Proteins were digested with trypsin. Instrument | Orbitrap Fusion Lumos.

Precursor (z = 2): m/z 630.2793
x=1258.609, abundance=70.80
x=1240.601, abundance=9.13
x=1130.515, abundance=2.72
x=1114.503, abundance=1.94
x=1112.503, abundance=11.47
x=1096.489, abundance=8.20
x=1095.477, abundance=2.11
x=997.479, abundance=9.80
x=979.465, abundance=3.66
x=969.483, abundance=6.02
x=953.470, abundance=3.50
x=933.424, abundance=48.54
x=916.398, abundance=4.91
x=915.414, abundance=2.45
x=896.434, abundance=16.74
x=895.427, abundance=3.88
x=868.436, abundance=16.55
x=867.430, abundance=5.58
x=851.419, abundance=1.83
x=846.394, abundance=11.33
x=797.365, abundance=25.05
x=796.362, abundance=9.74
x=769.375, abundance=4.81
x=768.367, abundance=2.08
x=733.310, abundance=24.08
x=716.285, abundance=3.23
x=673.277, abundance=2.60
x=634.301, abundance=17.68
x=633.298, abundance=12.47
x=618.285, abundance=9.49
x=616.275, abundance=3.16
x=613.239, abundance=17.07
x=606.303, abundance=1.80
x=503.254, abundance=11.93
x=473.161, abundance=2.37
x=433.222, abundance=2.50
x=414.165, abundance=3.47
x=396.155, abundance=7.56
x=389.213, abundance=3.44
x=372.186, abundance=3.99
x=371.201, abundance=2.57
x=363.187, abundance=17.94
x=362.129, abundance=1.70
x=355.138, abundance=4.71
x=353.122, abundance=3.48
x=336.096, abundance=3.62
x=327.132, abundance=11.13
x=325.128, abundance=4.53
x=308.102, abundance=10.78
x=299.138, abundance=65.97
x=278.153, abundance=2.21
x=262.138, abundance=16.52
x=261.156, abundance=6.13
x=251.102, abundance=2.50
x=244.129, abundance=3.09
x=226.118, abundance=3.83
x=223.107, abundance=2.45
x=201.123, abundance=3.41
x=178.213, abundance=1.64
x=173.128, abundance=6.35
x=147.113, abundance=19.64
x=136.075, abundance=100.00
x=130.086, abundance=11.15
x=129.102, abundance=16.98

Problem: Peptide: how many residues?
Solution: Number of residues: 10.

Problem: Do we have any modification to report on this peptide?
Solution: No, nothing to report.

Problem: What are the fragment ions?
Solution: 129.10 -> y1-H2O | 130.09 -> y1-NH3 | 136.08 -> imm(Y) | 147.11 -> y1 | 173.13 -> internal SI-CO | 201.12 -> internal SI | 223.11 -> internal YS-CO | 244.13 -> y2-NH3 | 251.10 -> internal YS | 261.16 -> y2 | 299.14 -> a2 | 327.13 -> b2 | 371.20 -> y3-H2O | 372.19 -> y3-NH3 | 389.21 -> y3 | 396.16 -> b3-H2O | 414.17 -> b3 | 473.16 -> internal DDNQ | 503.25 -> y4 | 618.29 -> y5 | 716.29 -> y6-NH3 | 733.31 -> y6 | 846.39 -> y7 | 915.41 -> y8-H2O | 916.40 -> y8-NH3 | 933.42 -> y8 | 1096.49 -> y9

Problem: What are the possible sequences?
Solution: YYSIDDNQNK (99%)
Likely co-fragmented peptide: RFEAEYVTDK (2+, m/z 629.31): 262.14 -> y2 | 363.19 -> y3 | 433.22 -> b3 | 633.30 -> b5 | 796.36 -> b6 | 895.43 -> b7